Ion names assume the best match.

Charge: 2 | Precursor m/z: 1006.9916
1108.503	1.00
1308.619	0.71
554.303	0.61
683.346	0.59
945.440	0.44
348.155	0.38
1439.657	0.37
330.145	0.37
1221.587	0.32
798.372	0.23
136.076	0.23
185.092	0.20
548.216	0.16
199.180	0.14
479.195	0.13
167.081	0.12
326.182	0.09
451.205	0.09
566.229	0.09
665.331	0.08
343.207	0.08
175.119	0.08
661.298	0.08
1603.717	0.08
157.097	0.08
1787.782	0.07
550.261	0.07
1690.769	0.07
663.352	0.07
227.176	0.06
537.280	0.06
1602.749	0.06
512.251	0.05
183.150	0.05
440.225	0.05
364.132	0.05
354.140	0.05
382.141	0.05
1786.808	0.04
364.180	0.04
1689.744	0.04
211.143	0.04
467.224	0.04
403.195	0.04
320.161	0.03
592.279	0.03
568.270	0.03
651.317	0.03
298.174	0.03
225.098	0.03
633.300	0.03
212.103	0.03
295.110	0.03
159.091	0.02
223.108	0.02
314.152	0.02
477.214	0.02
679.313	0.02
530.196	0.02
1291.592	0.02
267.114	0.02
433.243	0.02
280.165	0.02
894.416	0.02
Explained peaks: y1 at 175.119; y3 at 343.207; y5 at 554.303; y6 at 683.346; y7 at 798.372; y8 at 945.440; y9 at 1108.503; y10 at 1221.587; y11 at 1308.619; y12 at 1439.657; y14 at 1689.744; y15 at 1786.808; b2 at 227.176; y3-NH3 at 326.182; y4-NH3 at 440.225; y5-NH3 at 537.280; y6-H2O at 665.331; y11-NH3 at 1291.592; a2 at 199.180; internal PS-CO at 157.097; internal PS-H2O at 167.081; internal LP-CO at 183.150; internal PS at 185.092; internal LP at 211.143; internal PN at 212.103; internal YM-CO at 267.114; internal LPS-H2O at 280.165; internal YM at 295.110; internal LPS at 298.174; internal PSY-H2O at 330.145; internal PSY at 348.155; internal SYM-H2O at 364.132; internal SYM at 382.141; internal PSYM at 479.195; internal PSYMS at 566.229; internal PSYMSI at 679.313; immonium Y at 136.076
Best hit: ILPSYMSIYFDEPNPAR
Certainty: 0.99
Modified residues: none; Calculated mass: 2011.9713 Da; Intensity explained: 84%; Cleavages seen: 12 of 16; Observed mass: 2011.969 Da; Order taken from the database: S4-Y5, P13-N14, P15-A16

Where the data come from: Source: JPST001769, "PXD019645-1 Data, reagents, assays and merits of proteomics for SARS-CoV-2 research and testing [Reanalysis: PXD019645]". Digestion was done with trypsin. The data come from Orbitrap Fusion Lumos.